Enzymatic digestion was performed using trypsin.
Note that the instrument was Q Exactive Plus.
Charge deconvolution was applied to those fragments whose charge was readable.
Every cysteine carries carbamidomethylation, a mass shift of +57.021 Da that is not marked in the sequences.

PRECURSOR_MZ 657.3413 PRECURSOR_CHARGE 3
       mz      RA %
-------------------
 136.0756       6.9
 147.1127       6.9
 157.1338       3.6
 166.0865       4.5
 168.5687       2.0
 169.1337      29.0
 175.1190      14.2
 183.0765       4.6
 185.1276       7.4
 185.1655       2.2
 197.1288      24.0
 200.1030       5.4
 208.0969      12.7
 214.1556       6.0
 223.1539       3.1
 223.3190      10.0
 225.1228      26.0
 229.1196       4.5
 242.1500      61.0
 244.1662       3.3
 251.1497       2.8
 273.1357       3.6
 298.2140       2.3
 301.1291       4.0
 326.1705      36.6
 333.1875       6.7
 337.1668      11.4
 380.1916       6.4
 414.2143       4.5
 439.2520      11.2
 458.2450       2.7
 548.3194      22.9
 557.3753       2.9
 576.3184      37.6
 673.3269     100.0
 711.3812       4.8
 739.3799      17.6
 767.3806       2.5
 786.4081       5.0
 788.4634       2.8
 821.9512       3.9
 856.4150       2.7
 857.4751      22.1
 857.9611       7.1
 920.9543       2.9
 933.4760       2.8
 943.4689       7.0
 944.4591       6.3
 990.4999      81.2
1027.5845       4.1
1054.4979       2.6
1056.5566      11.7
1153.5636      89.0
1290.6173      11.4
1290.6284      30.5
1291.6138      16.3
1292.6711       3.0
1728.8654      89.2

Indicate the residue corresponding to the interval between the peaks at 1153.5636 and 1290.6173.
gap=137.0537; residue=histidine (H); residue mass=137.0589

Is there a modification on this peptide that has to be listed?
None to report.

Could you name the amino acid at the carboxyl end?
R = arginine.

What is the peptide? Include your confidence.
IQPVELHYGFIPNEGTR
Posterior probability: 99%

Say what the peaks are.
175.1190 = y1 | 333.1875 = y3 | 673.3269 = y6 | 337.1668 = y6^2 | 786.4081 = y7 | 933.4760 = y8 | 990.4999 = y9 | 1153.5636 = y10 | 1290.6173 = y11 | 1728.8654 = y15 | 242.1500 = b2 | 225.1228 = b2-NH3 | 214.1556 = a2 | 169.1337 = int PV-CO | 197.1288 = int PV | 223.1539 = int LH-CO | 229.1196 = int VE | 251.1497 = int LH | 273.1357 = int HY-CO | 301.1291 = int HY | 326.1705 = int PVE | 380.1916 = int ELH | 414.2143 = int LHY | 439.2520 = int PVEL | 739.3799 = int PVELHY | 136.0756 = Y immonium | 1291.6138 = y11 M+1

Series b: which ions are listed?
b2.

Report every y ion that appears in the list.
y1, y3, y6, y7, y8, y9, y10, y11 and y15.